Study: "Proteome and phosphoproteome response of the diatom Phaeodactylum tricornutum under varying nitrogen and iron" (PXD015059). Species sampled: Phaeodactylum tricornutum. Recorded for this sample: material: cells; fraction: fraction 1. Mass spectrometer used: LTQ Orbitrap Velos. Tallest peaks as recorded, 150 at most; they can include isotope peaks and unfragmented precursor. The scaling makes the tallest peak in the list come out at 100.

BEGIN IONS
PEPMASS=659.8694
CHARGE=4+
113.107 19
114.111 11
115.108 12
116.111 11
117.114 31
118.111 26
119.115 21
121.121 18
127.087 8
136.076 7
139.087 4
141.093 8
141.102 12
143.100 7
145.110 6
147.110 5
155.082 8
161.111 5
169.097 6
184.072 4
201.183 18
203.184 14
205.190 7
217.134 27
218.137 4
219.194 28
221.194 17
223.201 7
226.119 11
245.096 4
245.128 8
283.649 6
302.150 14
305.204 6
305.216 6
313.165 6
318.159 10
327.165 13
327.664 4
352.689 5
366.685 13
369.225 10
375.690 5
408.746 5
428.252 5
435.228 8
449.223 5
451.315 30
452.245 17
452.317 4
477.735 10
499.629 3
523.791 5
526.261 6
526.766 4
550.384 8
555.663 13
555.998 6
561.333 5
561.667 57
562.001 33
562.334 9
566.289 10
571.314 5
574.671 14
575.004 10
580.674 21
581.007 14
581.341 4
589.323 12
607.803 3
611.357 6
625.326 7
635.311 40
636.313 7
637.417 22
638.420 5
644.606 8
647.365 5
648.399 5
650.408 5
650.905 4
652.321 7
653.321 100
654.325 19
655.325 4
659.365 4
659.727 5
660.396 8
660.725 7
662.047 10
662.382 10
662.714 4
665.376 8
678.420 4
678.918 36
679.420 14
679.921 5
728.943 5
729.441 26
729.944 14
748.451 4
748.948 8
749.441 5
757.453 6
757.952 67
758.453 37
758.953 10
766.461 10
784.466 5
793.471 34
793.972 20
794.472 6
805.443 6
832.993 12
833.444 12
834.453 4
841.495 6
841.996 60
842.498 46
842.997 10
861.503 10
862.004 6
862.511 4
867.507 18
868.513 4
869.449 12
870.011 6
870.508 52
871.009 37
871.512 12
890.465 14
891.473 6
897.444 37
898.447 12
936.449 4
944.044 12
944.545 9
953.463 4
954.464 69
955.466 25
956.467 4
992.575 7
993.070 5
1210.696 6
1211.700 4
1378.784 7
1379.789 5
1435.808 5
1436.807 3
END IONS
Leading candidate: [iTRAQ8plex]-M[Oxidation]GGSPFGPAGTGK[iTRAQ8plex]TESVK[iTRAQ8plex], probability 99%
Mods: an iTRAQ 8-plex tag on the N-terminus, oxidation on M1, an iTRAQ 8-plex tag on K13 and an iTRAQ 8-plex tag on K18; Theoretical neutral mass: 2635.4408 Da; Precursor mass error: +2.9 ppm; Explained intensity: 78%; Bonds covered: 16 of 17; Residues the ladder does not order: none
Peak identities: 653.321 is b4; 954.464 is b7; 757.952 is y9²⁺; 841.996 is y11²⁺; 561.667 is y11³⁺; 870.508 is y12²⁺; 842.498 is y11²⁺ iso1; 635.311 is b4-H2O; 897.444 is b6; 871.009 is y12²⁺ iso1; 758.453 is y9²⁺ iso1; 678.918 is y7²⁺; 793.471 is y10²⁺; 562.001 is y11³⁺ iso1; 117.114 is reporter ion; 451.315 is y1; 217.134 is internal PF-CO; 118.111 is reporter ion; 729.441 is y8²⁺; 955.466 is b7 iso1; 637.417 is y3; 119.115 is reporter ion; 580.674 is y12³⁺; 793.972 is y10²⁺ iso1; 113.107 is reporter ion; 654.325 is b4 iso1; 121.121 is reporter ion; 867.507 is y5; 452.245 is b1; 890.465 is b7-CH4SO; 302.150 is internal PFG; 729.944 is y8²⁺ iso1; 581.007 is y12³⁺ iso1; 679.420 is y7²⁺ iso1; 327.165 is internal PAGT; 871.512 is y12²⁺ iso2; 869.449 is a6; 898.447 is b6 iso1; 589.323 is b4-CH4SO; 944.044 is y13²⁺; 141.102 is internal PA-CO; 832.993 is y11-H2O²⁺; 115.108 is reporter ion; 833.444 is b6-CH4SO; 116.111 is reporter ion; 114.111 is reporter ion; 226.119 is internal GPA; 758.953 is y9²⁺ iso2; 766.461 is y4; 662.047 is y14³⁺; 566.289 is b3; 861.503 is y12-H2O²⁺; 662.382 is y14³⁺ iso1; 842.997 is y11²⁺ iso2; 944.545 is y13²⁺ iso1; 562.334 is y11³⁺ iso2; 550.384 is y2; 748.948 is y9-H2O²⁺; 245.128 is internal PF; 155.082 is internal GP; 127.087 is internal GP-CO; 636.313 is b4-H2O iso1; 992.575 is y14²⁺; 625.326 is a4; 794.472 is y10²⁺ iso2; 891.473 is b7-CH4SO iso1; 305.216 is tag ion; 169.097 is internal PA; 862.004 is y12-H2O²⁺ iso1; 993.070 is y14²⁺ iso1; 749.441 is y4-NH3; 679.921 is y7²⁺ iso2; 650.408 is y6²⁺; 648.399 is internal GTGK[iTRAQ8plex]; 784.466 is y10-H2O²⁺; 638.420 is y3 iso1; 834.453 is b6-CH4SO iso1; 655.325 is b4 iso2; 650.905 is y6²⁺ iso1; 748.451 is y4-H2O; 868.513 is y5 iso1; 218.137 is internal PF-CO iso1; 862.511 is y12-H2O²⁺ iso2; 936.449 is b7-H2O; 662.714 is y14³⁺ iso2; 581.341 is y12³⁺ iso2; 452.317 is y1 iso1; 956.467 is b7 iso2